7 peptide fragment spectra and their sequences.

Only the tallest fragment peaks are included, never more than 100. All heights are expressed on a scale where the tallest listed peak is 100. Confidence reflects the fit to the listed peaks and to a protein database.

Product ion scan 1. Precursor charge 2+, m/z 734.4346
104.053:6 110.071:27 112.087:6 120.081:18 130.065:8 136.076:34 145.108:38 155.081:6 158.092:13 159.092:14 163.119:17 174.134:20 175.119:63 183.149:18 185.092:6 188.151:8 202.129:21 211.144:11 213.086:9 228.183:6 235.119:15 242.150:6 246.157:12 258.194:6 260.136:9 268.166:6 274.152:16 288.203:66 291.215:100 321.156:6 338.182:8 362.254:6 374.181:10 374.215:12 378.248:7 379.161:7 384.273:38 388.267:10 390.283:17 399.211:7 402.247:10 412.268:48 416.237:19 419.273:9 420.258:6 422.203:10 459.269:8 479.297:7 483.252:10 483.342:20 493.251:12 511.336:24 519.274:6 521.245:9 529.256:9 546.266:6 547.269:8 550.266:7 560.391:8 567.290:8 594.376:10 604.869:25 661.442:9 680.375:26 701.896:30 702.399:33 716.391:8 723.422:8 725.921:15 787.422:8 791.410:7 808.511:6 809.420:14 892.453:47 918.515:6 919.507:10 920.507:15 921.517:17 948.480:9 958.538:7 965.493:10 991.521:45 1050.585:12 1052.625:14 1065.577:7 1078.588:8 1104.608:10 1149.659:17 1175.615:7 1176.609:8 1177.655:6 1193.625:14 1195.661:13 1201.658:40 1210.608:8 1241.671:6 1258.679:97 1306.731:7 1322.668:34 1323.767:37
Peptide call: (+144.10)-DRPFFTGLVK(+144.10)
Estimated confidence: 0.99
Other candidates: none found
What each peak is: [(112.087, "imm R-17"), (120.081, "imm F"), (145.108, "whole tag"), (260.136, "b1"), (291.215, "y1"), (390.283, "y2"), (399.211, "b2-17"), (416.237, "b2"), (483.252, "b7^2+"), (560.391, "y4"), (604.869, "y9^2+"), (661.442, "y5"), (725.921, "precursor-17^2+"), (808.511, "y6"), (948.480, "b7-17"), (965.493, "b7"), (1050.585, "a8"), (1052.625, "y8"), (1078.588, "b8"), (1149.659, "a9"), (1177.655, "b9")]

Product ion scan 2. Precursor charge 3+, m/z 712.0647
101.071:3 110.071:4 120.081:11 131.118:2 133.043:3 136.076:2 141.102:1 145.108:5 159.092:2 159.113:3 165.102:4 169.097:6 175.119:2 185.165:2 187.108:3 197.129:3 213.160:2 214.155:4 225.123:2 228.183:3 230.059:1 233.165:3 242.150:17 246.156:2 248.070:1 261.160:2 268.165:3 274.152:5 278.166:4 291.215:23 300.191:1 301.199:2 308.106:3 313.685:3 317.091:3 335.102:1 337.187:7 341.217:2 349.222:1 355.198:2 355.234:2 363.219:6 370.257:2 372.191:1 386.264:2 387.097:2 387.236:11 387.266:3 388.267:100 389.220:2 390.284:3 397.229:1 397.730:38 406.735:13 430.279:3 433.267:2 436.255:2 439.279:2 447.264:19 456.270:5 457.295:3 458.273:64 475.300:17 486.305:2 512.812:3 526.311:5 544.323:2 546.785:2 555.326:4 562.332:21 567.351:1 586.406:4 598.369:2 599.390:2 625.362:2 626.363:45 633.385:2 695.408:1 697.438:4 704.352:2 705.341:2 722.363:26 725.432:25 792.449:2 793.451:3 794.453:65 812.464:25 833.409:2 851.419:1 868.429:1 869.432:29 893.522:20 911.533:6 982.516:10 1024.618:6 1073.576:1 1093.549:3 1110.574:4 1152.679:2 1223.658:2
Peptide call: (+144.10)-ELAPAVSVLQLFC(+57.02)SSPK(+144.10)
Estimated confidence: 0.99
Other candidates: none found
What each peak is: [(101.071, "imm Q"), (120.081, "imm F"), (133.043, "imm C(cam)"), (141.102, "internal-AP-28"), (145.108, "whole tag"), (159.113, "internal-VS-28"), (169.097, "internal-AP"), (185.165, "internal-VL-28"), (187.108, "internal-VS"), (213.160, "internal-VL"), (214.155, "internal-LQ-28"), (230.059, "internal-C(+57.02)S-18"), (233.165, "internal-LF-28"), (242.150, "internal-LQ"), (246.156, "a1"), (248.070, "internal-C(+57.02)S"), (261.160, "internal-LF"), (268.165, "internal-PAV"), (274.152, "b1"), (291.215, "y1"), (300.191, "internal-SVL"), (308.106, "internal-FC(+57.02)"), (317.091, "internal-C(+57.02)SS-18"), (335.102, "internal-C(+57.02)SS"), (341.217, "internal-VLQ"), (355.198, "internal-PAVS"), (355.234, "internal-LQL"), (370.257, "y2-18"), (387.236, "b2"), (388.267, "y2"), (389.220, "internal-QLF"), (430.279, "a3"), (458.273, "b3"), (475.300, "y3"), (544.323, "y4-18"), (546.785, "y8-18^2+"), (555.326, "b4"), (562.332, "y4"), (567.351, "internal-PAVSVL"), (598.369, "a5"), (626.363, "b5"), (697.438, "a6"), (704.352, "y5-18"), (705.341, "y5-17"), (722.363, "y5"), (725.432, "b6"), (794.453, "b7-18"), (812.464, "b7"), (851.419, "y6-18"), (869.432, "y6"), (893.522, "b8-18"), (911.533, "b8"), (982.516, "y7"), (1024.618, "b9"), (1093.549, "y8-17"), (1110.574, "y8"), (1152.679, "b10"), (1223.658, "y9")]

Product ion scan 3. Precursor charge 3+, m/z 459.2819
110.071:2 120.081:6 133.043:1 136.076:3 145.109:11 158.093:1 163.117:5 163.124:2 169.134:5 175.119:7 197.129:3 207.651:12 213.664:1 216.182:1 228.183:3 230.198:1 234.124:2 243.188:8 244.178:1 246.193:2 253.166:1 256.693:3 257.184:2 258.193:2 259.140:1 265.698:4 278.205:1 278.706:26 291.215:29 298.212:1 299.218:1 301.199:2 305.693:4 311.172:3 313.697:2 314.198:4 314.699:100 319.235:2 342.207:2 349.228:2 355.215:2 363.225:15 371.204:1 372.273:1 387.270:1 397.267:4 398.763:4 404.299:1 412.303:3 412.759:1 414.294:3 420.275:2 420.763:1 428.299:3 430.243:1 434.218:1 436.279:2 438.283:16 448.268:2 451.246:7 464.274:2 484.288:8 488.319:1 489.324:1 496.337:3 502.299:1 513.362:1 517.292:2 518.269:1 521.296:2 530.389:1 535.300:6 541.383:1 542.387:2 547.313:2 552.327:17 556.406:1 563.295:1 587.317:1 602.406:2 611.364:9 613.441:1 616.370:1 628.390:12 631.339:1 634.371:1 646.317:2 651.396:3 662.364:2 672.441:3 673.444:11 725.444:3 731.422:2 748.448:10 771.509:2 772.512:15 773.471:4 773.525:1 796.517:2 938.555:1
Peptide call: (+144.10)-LRVDPVNFK(+144.10)
Estimated confidence: 0.99
Other candidates: none found
What each peak is: [(120.081, "imm F"), (145.109, "whole tag"), (169.134, "internal-PV-28"), (197.129, "internal-PV"), (207.651, "b2^2+"), (230.198, "a1"), (257.184, "b3^2+"), (258.193, "b1"), (291.215, "y1"), (305.693, "b4-18^2+"), (311.172, "internal-PVN"), (314.699, "b4^2+"), (363.225, "b5^2+"), (371.204, "internal-RVD"), (397.267, "b2-17"), (412.759, "b6^2+"), (414.294, "b2"), (420.275, "y2-18"), (438.283, "y2"), (496.337, "b3-17"), (513.362, "b3"), (535.300, "y3-17"), (552.327, "y3"), (611.364, "b4-17"), (628.390, "b4"), (634.371, "y4-17"), (651.396, "y4"), (725.444, "b5"), (731.422, "y5-17"), (748.448, "y5"), (938.555, "b7")]

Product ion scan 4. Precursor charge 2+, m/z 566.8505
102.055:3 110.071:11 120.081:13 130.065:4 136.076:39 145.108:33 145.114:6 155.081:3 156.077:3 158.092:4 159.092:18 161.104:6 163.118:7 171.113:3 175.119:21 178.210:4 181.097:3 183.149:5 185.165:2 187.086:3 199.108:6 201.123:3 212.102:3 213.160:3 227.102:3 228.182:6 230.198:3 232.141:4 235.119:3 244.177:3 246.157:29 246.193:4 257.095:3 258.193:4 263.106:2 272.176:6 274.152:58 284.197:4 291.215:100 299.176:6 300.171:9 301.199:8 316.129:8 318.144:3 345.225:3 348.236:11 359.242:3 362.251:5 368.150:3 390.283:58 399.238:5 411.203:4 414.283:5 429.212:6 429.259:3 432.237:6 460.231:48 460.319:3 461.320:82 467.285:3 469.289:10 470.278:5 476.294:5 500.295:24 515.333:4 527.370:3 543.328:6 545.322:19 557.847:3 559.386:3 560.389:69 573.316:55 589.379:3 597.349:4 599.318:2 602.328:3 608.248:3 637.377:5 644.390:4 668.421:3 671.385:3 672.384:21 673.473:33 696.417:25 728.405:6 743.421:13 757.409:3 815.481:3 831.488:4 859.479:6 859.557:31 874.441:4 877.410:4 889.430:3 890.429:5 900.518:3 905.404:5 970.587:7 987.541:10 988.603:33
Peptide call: (+144.10)-EWLVAVK(+144.10)
Estimated confidence: 0.99
Other candidates: none found
What each peak is: [(102.055, "imm E"), (145.108, "whole tag"), (159.092, "imm W"), (171.113, "internal-VA"), (185.165, "internal-LV-28"), (213.160, "internal-LV"), (246.157, "a1"), (272.176, "internal-WL-28"), (274.152, "b1"), (284.197, "internal-LVA"), (291.215, "y1"), (300.171, "internal-WL"), (390.283, "y2"), (399.238, "internal-WLV"), (432.237, "a2"), (460.231, "b2"), (461.320, "y3"), (470.278, "internal-WLVA"), (545.322, "a3"), (557.847, "precursor-18^2+"), (560.389, "y4"), (573.316, "b3"), (644.390, "a4"), (672.384, "b4"), (673.473, "y5"), (743.421, "b5"), (859.557, "y6")]

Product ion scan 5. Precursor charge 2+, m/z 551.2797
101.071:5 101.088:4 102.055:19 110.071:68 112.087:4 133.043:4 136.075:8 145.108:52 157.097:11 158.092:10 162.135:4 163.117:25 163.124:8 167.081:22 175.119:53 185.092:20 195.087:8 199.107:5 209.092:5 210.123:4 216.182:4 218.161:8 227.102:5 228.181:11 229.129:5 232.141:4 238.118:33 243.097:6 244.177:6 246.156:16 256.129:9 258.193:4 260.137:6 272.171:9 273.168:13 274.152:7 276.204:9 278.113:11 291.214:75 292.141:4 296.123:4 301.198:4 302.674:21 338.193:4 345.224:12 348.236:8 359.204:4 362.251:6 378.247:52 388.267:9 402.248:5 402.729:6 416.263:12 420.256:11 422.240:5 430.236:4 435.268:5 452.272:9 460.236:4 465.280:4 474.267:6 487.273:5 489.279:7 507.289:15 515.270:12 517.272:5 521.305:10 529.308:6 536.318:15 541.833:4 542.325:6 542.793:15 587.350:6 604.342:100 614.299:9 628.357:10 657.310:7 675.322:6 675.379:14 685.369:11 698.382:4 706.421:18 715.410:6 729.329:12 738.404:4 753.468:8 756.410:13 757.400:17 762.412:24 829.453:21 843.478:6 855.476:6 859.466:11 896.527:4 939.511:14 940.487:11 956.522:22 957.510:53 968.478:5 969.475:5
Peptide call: (+42.01)-AEPSAPESK(+144.10)
Estimated confidence: 0.99
Other candidates: none found
What each peak is: [(102.055, "imm E"), (145.108, "whole tag"), (238.118, "internal-PSA-18"), (243.097, "b2"), (256.129, "internal-PSA"), (291.214, "y1"), (302.674, "y4^2+"), (338.193, "y5^2+"), (378.247, "y2"), (430.236, "y7^2+"), (489.279, "y3-18"), (507.289, "y3"), (604.342, "y4"), (675.379, "y5"), (762.412, "y6"), (859.466, "y7")]

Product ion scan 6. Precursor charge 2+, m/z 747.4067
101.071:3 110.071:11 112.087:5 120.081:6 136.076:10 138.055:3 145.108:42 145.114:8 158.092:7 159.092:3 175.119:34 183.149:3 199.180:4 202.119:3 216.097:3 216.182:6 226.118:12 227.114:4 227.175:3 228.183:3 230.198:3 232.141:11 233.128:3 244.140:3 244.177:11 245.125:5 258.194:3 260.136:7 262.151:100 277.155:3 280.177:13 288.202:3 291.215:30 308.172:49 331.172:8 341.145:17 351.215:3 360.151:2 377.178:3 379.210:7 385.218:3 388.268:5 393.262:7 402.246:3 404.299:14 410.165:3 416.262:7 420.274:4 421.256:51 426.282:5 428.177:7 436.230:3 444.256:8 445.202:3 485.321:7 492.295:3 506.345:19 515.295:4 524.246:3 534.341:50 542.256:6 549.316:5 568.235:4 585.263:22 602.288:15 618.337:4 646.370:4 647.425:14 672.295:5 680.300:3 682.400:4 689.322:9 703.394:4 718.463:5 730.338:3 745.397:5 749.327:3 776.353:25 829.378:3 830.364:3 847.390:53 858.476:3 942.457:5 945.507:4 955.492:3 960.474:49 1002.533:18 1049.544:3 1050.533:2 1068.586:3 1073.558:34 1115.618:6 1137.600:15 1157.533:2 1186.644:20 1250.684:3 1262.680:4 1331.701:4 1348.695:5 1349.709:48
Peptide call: (+144.10)-YLLLASSPQDSR
Estimated confidence: 0.99
Other candidates: none found
What each peak is: [(101.071, "imm Q"), (112.087, "imm R-17"), (136.076, "imm Y"), (145.108, "whole tag"), (158.092, "y1-17"), (175.119, "y1"), (199.180, "internal-LL-28"), (226.118, "internal-PQ"), (227.175, "internal-LL"), (244.140, "y2-18"), (245.125, "y2-17"), (262.151, "y2"), (280.177, "a1"), (308.172, "b1"), (341.145, "internal-PQD"), (360.151, "y3-17"), (377.178, "y3"), (393.262, "a2"), (421.256, "b2"), (428.177, "internal-SPQD"), (506.345, "a3"), (534.341, "b3"), (585.263, "y5-17"), (602.288, "y5"), (647.425, "b4"), (672.295, "y6-17"), (689.322, "y6"), (718.463, "b5"), (776.353, "y7"), (829.378, "y8-18"), (830.364, "y8-17"), (847.390, "y8"), (942.457, "y9-18"), (960.474, "y9"), (1073.558, "y10"), (1186.644, "y11")]

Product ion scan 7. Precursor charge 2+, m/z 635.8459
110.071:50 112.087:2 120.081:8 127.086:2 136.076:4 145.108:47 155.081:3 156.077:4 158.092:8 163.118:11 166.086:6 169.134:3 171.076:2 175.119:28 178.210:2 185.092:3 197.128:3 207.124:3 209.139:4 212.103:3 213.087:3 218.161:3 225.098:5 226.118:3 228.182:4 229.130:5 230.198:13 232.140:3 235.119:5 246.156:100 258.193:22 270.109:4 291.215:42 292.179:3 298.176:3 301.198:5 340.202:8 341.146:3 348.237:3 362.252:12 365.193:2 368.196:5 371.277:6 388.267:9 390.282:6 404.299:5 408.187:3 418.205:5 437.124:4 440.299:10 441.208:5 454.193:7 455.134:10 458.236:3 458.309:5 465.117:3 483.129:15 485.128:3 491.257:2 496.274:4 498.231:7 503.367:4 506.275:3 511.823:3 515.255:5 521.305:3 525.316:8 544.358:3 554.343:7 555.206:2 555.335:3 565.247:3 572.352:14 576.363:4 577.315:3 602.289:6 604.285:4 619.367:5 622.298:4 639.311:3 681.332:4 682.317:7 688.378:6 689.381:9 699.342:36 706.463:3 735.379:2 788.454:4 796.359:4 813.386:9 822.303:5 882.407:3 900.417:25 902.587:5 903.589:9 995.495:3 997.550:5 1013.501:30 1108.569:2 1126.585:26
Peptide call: (+144.10)-ILSNPSGPDAR
Estimated confidence: 0.99
Other candidates: none found
What each peak is: [(112.087, "imm R-17"), (127.086, "internal-GP-28"), (145.108, "whole tag"), (155.081, "internal-GP"), (158.092, "y1-17"), (175.119, "y1"), (185.092, "internal-PS"), (212.103, "internal-NP"), (213.087, "internal-PD"), (229.130, "y2-17"), (230.198, "a1"), (246.156, "y2"), (258.193, "b1"), (270.109, "internal-GPD"), (341.146, "internal-GPDA"), (371.277, "b2"), (440.299, "b3-18"), (441.208, "y4-17"), (454.193, "internal-PSGPD"), (458.236, "y4"), (458.309, "b3"), (498.231, "y5-17"), (515.255, "y5"), (544.358, "a4"), (554.343, "b4-18"), (572.352, "b4"), (602.289, "y6"), (681.332, "y7-18"), (682.317, "y7-17"), (699.342, "y7"), (796.359, "y8-17"), (813.386, "y8"), (882.407, "y9-18"), (900.417, "y9"), (995.495, "y10-18"), (1013.501, "y10")]

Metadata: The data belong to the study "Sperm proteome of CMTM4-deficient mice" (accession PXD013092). Source organism: Mus musculus. Experimental condition: material: sperm; itraq mix: Cmtm4 knockout and wild type. Enzyme used for proteolysis: trypsin. Note that the instrument was Q Exactive.